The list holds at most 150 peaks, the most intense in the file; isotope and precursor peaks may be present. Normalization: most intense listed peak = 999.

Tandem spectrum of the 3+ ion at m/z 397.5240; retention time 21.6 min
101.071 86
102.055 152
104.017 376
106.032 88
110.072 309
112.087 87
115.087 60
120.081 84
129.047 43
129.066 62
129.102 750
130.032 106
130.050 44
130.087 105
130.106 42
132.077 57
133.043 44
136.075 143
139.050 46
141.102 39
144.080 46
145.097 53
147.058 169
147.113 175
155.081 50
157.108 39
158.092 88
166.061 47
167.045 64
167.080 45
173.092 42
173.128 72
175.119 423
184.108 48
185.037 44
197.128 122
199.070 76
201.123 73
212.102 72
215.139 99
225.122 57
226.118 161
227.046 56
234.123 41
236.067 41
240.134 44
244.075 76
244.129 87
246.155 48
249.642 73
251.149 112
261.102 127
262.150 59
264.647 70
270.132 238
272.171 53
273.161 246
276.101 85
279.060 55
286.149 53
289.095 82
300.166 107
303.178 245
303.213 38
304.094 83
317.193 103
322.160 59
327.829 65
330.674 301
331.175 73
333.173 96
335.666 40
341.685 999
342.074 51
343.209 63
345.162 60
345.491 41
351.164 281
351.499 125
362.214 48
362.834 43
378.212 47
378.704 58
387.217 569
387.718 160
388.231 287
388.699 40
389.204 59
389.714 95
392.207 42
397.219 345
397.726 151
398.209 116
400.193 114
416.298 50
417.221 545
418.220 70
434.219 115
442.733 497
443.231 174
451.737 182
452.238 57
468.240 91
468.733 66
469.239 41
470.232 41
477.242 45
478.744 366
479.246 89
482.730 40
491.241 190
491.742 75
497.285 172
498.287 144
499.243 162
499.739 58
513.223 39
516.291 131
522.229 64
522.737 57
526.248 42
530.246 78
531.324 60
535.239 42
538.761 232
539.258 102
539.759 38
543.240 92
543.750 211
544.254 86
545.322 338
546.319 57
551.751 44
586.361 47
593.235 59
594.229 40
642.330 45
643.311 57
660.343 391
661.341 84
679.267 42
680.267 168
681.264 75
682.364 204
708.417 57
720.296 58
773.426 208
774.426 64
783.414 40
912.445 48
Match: NC[+71.0371]ELDKNQR 0.90
PTMs: propionamide on C2; Monoisotopic mass: 1189.5510 Da; Mass error: -0.7 ppm; Explained intensity: 32%; Bond coverage: 8 of 8; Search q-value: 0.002
Marked peaks: imm. Q at 101.071, imm. E at 102.055, imm. R-NH3 at 112.087, y_1-H2O at 157.108, y_1-NH3 at 158.092, y_1 at 175.119, a_2 at 261.102, y_4-NH3²⁺ at 264.647, y_4²⁺ at 273.161, y_2-NH3 at 286.149, b_2 at 289.095, y_2 at 303.178, y_5-NH3²⁺ at 322.160, y_5²⁺ at 330.674, y_5²⁺ isotope at 331.175, y_6-H2O²⁺ at 378.212, y_6-NH3²⁺ at 378.704, y_6²⁺ at 387.217, y_6²⁺ isotope at 387.718, y_3-NH3 at 400.193, y_3 at 417.221, y_7-H2O²⁺ at 442.733, y_7-H2O²⁺ isotope at 443.231, y_7²⁺ at 451.737, y_7²⁺ isotope at 452.238, y_8-NH3²⁺ at 530.246, y_8²⁺ at 538.761, y_8²⁺ isotope at 539.258, y_8²⁺ 2nd isotope at 539.759, y_5-H2O at 642.330, y_5-NH3 at 643.311, y_5 at 660.343, y_5 isotope at 661.341, y_6 at 773.426, y_6 isotope at 774.426

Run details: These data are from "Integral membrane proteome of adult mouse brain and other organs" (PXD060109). organism=Mus musculus. Conditions of this sample: genotype: wild type; material: skeletal muscle; extract: integral membrane fraction (carbonate-extracted); time: adult. Proteolytic enzyme: trypsin.